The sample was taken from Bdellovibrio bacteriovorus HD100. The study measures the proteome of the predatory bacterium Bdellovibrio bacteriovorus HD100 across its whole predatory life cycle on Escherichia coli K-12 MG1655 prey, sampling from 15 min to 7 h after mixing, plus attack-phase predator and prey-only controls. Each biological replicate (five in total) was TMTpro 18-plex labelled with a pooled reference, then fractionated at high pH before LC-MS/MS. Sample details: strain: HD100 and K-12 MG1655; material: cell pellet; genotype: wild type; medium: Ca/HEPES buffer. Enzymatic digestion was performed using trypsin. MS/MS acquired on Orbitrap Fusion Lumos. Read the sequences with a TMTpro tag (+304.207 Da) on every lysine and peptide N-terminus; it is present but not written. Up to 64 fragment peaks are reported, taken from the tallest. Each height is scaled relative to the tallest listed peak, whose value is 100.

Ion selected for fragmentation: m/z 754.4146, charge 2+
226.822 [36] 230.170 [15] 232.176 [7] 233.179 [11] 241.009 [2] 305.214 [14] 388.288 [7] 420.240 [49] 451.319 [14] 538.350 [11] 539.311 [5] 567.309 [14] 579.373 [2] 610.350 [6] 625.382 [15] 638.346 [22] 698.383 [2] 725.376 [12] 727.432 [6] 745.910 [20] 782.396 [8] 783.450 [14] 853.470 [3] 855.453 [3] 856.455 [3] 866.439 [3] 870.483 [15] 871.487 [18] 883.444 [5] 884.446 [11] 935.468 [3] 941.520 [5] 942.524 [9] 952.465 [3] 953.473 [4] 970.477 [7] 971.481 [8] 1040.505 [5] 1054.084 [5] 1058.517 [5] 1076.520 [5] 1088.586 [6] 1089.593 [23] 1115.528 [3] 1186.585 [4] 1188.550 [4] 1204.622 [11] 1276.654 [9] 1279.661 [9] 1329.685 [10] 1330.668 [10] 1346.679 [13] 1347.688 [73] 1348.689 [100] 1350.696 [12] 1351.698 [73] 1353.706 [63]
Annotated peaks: 451.319 y1 +K | 538.350 y2 +S | 625.382 y3 +S | 783.450 y5 +GT | 870.483 y6 +S | 941.520 y7 +A | 1088.586 y8 +F | 420.240 b1 +D | 567.309 b2 +F | 638.346 b3 +A | 725.376 b4 +S | 782.396 b5 +G | 883.444 b6 +T | 970.477 b7 +S | 952.465 b7-H2O | 539.311 a2 | 610.350 a3 | 855.453 a6 | 305.214 tag ion | 953.473 b7-H2O isotope | 971.481 b7 isotope
Putative peptide: DFASGTSSK (confidence 99%)
PTMs: only the fixed ones
Monoisotopic mass: 1506.8175 Da
Mass error: -1.9 ppm
Explained intensity: 29%
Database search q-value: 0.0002
Protein match: Glycerol-3-phosphate dehydrogenase (glpD, Q6MR87)
Protein positions: 53-61
Residues the ladder does not order: none